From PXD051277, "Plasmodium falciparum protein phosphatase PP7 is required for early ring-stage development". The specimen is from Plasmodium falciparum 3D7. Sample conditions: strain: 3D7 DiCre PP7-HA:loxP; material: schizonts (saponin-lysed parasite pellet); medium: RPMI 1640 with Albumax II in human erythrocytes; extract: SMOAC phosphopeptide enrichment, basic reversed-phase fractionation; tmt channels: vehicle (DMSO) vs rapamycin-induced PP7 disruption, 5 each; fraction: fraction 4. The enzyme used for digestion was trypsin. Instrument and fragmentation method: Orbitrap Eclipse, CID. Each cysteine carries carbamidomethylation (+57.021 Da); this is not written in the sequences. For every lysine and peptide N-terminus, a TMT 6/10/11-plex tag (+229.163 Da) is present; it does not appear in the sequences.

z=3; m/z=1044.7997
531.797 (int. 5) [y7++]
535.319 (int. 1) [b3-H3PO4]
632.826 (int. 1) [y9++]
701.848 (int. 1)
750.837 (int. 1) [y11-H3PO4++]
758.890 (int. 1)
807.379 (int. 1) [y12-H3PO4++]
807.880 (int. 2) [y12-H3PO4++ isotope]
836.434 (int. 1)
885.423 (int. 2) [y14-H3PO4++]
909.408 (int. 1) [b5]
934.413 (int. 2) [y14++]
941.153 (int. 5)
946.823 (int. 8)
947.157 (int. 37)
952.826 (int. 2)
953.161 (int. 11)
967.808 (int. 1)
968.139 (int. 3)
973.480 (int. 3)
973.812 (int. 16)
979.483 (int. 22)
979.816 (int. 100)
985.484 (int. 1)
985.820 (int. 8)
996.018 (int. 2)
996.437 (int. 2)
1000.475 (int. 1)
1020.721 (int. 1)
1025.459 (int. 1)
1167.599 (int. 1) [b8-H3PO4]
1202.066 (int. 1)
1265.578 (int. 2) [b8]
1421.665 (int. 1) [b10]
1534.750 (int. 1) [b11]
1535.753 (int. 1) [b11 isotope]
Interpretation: HVS[Phospho]FENLEGVIS[Phospho]S[Phospho]SDTRNNSNK
Probability correct: 60%
Could also be: HVS[Phospho]FENLEGVISS[Phospho]S[Phospho]DTRNNSNK (prob. 10%); HVS[Phospho]FENLEGVIS[Phospho]SS[Phospho]DTRNNSNK (prob. 5%)
Localization is not certain.
Observed mass: 3131.377 Da